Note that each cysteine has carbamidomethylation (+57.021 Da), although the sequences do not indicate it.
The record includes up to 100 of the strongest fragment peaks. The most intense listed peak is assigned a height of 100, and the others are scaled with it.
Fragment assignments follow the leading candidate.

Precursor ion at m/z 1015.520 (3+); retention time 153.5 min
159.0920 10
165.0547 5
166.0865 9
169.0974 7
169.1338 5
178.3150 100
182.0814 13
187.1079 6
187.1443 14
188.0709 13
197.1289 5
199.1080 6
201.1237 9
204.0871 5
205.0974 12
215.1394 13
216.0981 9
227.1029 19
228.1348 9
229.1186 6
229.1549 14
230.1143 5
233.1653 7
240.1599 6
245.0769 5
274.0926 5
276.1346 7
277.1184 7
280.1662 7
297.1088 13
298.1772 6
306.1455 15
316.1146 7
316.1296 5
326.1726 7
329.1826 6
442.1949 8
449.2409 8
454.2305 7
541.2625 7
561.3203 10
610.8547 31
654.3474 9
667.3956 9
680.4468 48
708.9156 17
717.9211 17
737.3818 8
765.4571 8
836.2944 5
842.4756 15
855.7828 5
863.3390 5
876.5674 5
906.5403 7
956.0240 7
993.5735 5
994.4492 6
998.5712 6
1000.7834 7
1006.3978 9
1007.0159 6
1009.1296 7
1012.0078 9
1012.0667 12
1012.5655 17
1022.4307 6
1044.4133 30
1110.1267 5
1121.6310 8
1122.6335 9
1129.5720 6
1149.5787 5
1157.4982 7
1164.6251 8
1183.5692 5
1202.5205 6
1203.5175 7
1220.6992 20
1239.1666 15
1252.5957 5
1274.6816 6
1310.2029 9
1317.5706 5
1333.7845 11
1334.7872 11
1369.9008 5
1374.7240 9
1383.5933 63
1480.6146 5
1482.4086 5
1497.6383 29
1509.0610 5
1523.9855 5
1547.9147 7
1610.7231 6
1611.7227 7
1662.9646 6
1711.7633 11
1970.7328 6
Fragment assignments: y1 +Y at 182.0814, y2 +D at 297.1088, y9 at 1022.4307, y12 +PE(na)L at 1383.5933, y13 +N at 1497.6383, y14 +I at 1610.7231, y15 +T at 1711.7633, b2 +LS at 201.1237, b6 at 680.4468, b8 +PE at 906.5403, b9 +S at 993.5735, b10 +Q at 1121.6310, b10(2+) at 561.3203, b11 +V at 1220.6992, b11(2+) at 610.8547, b12 +I at 1333.7845, b12(2+) at 667.3956, b13(2+) +T at 717.9211, b14 +I at 1547.9147, b18(2+) at 1012.0667, b20(2+) +PV at 1110.1267, b22(2+) +EE at 1239.1666, b23(2+) +A at 1274.6816, b24(2+) +A at 1310.2029, b25(2+) +E at 1374.7240, y13-NH3 at 1480.6146, b13-H2O(2+) at 708.9156, b14-H2O(2+) at 765.4571, int AED at 316.1146, int PVE at 326.1726, int TIN at 329.1826, int PESQ at 442.1949, int PESQV at 541.2625, int PESQVI at 654.3474, b18(2+) isotope at 1012.5655, b10 isotope at 1122.6335, b12 isotope at 1334.7872, y14 isotope at 1611.7227
Proposed peptide: LSRLPIPESQVITINPELPVEEAAEDY and a sodium ion in place of a proton (+21.982 Da), position not fixed by the fragments
Estimated confidence: fairly high
Other contenders: -
Protein: 6-phosphogluconolactonase (PGLS, O95336)
Residues: 100-126
Species: Homo sapiens

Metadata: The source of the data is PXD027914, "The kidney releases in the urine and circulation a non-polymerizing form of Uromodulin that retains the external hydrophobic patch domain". Sample source (organism): Homo sapiens. Conditions of this sample: method: Orbitrap Fusion Lumos, chymotrypsin digest, EThcD. The proteins had been digested by chymotrypsin. The fragments were produced by HCD.